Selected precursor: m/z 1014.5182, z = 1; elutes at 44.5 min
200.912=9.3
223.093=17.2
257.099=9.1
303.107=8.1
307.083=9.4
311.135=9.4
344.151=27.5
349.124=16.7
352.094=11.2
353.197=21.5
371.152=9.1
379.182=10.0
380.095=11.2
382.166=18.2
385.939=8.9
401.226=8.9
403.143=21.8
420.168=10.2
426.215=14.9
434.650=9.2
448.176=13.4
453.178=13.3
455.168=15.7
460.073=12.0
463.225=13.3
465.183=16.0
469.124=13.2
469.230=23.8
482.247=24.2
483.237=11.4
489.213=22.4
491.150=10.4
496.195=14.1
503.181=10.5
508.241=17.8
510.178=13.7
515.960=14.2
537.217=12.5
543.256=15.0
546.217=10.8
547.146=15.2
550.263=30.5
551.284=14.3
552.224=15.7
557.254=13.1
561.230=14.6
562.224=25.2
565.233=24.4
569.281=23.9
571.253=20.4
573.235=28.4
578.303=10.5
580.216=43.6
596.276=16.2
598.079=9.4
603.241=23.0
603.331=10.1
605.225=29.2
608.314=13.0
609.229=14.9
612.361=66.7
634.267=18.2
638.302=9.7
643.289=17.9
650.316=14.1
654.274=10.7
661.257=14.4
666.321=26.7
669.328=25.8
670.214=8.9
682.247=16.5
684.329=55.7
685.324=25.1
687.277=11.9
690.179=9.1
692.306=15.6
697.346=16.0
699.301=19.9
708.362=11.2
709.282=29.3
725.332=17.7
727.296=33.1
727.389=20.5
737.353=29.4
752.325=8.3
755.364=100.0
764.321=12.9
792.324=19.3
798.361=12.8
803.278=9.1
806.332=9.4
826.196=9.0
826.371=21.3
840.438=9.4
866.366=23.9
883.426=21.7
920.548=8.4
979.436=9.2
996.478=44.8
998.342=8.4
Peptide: TWDPALAQI (99%)
Formula: C47H71N11O14
Monoisotopic mass: 1013.5182 Da
Mass error: -7.2 ppm
Matched intensity: 21%
Backbone bonds with an ion: 6 of 8
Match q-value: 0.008
Residues the ladder does not order: T1-W2, P4-A5
Marked peaks:
m/z 612.361: y6
m/z 727.389: y7
m/z 571.253: b5
m/z 684.329: b6
m/z 755.364: b7
m/z 883.426: b8
m/z 666.321: b6-H2O
m/z 737.353: b7-H2O
m/z 543.256: a5
m/z 685.324: b6 13C

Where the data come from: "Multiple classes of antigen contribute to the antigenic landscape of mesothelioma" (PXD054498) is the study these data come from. The sample material stems from Homo sapiens. Pleural effusion cells lysed; HLA class I complexes immunoprecipitated with W6/32 on Protein A resin, eluted with 10% acetic acid, filtered through a 5 kDa cutoff; Evosep One Whisper 20 SPD, timsTOF Pro 2 DDA with iRT peptides. Recorded for this sample: material: pleural effusion cells; clinical group: epithelioid malignant pleural mesothelioma; extract: HLA class I peptides (W6/32 immunoprecipitation). Protease digestion: not performed. Data acquired on Bruker Daltonics timsTOF series.